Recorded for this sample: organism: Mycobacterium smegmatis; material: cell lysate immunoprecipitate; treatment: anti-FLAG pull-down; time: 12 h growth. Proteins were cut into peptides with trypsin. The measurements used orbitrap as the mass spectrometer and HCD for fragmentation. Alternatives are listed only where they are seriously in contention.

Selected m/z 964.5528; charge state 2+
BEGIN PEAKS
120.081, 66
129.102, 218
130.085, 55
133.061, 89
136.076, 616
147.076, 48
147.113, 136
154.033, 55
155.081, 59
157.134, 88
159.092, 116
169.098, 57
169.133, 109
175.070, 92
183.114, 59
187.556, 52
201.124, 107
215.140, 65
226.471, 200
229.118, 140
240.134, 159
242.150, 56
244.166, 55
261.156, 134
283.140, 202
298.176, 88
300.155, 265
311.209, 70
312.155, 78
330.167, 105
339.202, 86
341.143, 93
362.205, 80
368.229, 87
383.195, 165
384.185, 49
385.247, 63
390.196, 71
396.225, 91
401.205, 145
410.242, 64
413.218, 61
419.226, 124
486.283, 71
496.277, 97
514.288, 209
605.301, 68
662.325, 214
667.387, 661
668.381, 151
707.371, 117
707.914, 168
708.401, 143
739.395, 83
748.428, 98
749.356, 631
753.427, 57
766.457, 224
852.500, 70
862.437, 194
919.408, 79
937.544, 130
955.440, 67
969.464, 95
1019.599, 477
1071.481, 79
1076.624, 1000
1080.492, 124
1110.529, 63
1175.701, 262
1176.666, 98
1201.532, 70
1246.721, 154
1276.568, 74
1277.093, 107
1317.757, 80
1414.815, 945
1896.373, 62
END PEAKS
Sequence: AIDLTPAAVGPGVVPPANLR
Probability correct: 0.80
Other possibilities: AIDTLPAAVGPGVVPPANLR (prob. 0.10)
Annotation (first sequence): y(6) = 667.39, y(7) = 766.46, y(10) = 1019.60, y(11) = 1076.62, y(12) = 1175.70, y(13) = 1246.72, y(14) = 1317.76, y(15) = 1414.82, y(15)^2 = 707.91, b(3) = 300.16, b(5) = 514.29, b(5)-H2O = 496.28, a(2) = 157.13, internal PAA = 240.13, internal AAV = 242.15, internal PAN = 283.14, internal DLT-H2O = 312.16, internal DLT = 330.17, internal PAAV = 339.20, internal PANL = 396.23